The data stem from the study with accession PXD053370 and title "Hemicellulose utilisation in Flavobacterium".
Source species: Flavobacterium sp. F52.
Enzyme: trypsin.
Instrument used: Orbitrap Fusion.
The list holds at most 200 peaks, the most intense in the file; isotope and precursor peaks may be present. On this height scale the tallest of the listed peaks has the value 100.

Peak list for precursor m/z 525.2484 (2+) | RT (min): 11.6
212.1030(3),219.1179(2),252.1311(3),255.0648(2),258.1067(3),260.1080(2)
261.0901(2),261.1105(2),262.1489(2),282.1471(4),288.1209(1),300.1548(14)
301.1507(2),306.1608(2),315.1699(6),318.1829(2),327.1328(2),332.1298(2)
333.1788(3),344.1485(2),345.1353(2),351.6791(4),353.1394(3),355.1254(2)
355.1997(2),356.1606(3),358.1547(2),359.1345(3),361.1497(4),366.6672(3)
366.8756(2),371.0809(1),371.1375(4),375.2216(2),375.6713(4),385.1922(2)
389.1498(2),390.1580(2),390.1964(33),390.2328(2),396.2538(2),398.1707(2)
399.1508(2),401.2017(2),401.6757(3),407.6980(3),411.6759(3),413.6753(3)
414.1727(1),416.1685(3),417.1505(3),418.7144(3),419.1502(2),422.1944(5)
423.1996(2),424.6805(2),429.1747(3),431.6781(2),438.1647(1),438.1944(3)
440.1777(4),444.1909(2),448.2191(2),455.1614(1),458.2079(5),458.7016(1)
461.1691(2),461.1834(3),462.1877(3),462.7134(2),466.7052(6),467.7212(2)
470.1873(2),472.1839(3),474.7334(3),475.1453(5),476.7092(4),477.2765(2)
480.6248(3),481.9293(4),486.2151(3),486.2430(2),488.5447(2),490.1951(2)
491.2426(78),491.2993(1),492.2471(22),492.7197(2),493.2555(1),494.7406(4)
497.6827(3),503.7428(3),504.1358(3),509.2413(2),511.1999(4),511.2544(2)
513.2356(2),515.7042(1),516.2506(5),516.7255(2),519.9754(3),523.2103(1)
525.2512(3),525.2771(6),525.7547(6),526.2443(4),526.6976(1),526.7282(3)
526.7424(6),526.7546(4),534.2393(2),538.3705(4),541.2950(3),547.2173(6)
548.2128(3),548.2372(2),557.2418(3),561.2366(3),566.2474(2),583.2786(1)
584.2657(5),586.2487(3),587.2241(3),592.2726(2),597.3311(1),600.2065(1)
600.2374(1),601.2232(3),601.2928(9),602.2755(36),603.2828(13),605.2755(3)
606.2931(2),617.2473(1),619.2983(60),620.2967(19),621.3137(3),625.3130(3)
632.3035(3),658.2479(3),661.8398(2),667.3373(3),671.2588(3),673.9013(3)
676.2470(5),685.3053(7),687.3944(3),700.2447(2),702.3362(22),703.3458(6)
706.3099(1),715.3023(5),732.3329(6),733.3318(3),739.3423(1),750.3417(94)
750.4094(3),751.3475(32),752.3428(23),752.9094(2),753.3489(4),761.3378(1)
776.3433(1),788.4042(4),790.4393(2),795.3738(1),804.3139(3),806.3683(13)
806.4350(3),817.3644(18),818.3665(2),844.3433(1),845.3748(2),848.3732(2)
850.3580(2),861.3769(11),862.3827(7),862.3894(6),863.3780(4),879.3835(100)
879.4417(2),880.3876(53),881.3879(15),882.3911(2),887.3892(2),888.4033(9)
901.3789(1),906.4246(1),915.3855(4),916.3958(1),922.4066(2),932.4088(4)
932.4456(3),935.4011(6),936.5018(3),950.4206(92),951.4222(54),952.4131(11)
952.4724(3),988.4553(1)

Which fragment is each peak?
y3 +EGK 333.1788; y4 +G 390.1964; y5 +T 491.2426; y6 +Q 619.2983; y7 +M 750.3417; y7^2 375.6713; y8 +E 879.3835; y9 +A 950.4206; b3 +VAE 300.1548; y3-H2O 315.1699; y6-H2O 601.2928; y6-NH3 602.2755; y6-H2O^2 301.1507; y7-H2O 732.3329; y7-H2O^2 366.6672; y8-H2O 861.3769; y8-NH3^2 431.6781; y9-H2O 932.4088; y9-H2O^2 466.7052; b3-H2O 282.1471; precursor-H2O^2 516.2506; precursor^2 525.2512; int(EM) 261.0901; int(MQT) 361.1497; int(EMQ-H2O) 371.1375; int(EMQ) 389.1498; int(EMQT) 490.1951; y5+i 492.2471; y6-NH3+i 603.2828; y6+i 620.2967; y7-H2O+i 733.3318; y7+i 751.3475; y8-H2O+i 862.3827; y8+i 880.3876; y8+2i 881.3879; y8+3i 882.3911; y9+i 951.4222

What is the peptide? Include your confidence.
1. VAEMQTGEGK (very high)

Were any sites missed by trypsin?
None.